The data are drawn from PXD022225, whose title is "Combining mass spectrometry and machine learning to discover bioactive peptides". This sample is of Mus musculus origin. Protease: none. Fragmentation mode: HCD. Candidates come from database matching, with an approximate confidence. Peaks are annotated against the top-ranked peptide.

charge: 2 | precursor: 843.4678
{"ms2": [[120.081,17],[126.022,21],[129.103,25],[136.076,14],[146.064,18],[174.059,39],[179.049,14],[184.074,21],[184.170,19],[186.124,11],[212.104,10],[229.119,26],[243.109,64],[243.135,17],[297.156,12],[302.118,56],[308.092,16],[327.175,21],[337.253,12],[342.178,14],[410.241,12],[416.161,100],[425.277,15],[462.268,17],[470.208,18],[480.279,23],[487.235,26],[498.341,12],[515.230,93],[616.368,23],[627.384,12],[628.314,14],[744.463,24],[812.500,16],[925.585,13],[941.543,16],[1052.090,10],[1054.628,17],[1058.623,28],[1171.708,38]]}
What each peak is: 616.368 y6 | 744.463 y7 | 1058.623 y10 | 1171.708 y11 | 174.059 b1 | 302.118 b2 | 416.161 b3 | 515.230 b4 | 628.314 b5 | 229.119 y2-H2O | 627.384 y12-NH3(2+) | 146.064 a1 | 487.235 a4 | 186.124 internal KG | 243.109 internal QN | 243.135 internal LE | 342.178 internal QNV
Peptide: [Acetyl]-MQNVINTVKGKALEV
Probability correct: 99%
PTMs: acetylation on the N-terminus | Calculated mass: 1684.9182 Da | Error: +1.7 ppm | Matched intensity: 62% | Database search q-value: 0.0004 | From protein: Ubiquitin-like-conjugating enzyme ATG3 (Atg3, Q9CPX6) | Residues: 1-15 | Species: Mus musculus | Measured neutral mass: 1684.921 Da | Stretches of unproven order: N6-V8, G10-V15